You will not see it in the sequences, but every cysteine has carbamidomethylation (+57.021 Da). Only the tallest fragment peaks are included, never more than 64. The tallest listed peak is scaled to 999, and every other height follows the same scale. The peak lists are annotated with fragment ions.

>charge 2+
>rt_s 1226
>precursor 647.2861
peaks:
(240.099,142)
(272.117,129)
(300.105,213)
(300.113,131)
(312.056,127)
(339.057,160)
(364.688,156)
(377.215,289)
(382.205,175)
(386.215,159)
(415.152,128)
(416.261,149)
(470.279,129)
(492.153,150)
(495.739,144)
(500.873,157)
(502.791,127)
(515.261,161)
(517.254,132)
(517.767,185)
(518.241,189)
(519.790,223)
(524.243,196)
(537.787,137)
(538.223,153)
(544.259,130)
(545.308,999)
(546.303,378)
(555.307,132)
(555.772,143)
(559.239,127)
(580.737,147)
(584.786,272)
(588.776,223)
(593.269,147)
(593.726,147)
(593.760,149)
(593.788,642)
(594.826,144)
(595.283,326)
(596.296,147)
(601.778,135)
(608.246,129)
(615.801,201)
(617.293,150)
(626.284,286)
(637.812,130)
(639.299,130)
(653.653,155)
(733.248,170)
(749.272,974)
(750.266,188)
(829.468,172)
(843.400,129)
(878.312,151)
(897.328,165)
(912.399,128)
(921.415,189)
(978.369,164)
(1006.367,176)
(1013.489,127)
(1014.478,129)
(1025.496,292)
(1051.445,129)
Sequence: no reliable match
Precursor neutral mass: 1292.558 Da

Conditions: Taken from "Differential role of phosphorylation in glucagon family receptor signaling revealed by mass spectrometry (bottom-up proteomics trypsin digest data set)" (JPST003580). Species of origin: Homo sapiens. FreeStyle 293-F lysates; anti-FLAG (or streptavidin) enrichment on AssayMap Bravo; reduction, alkylation, trypsin/Lys-C digest; nanoElute C18 80 min gradient on timsTOF Pro, DDA-PASEF and DIA-PASEF; Mascot search and Skyline quantification. The sample: strain: FreeStyle 293-F; material: cells; treatment: glucagon (1-29); dose: 1 µM; time: 10 min. The digestion used trypsin.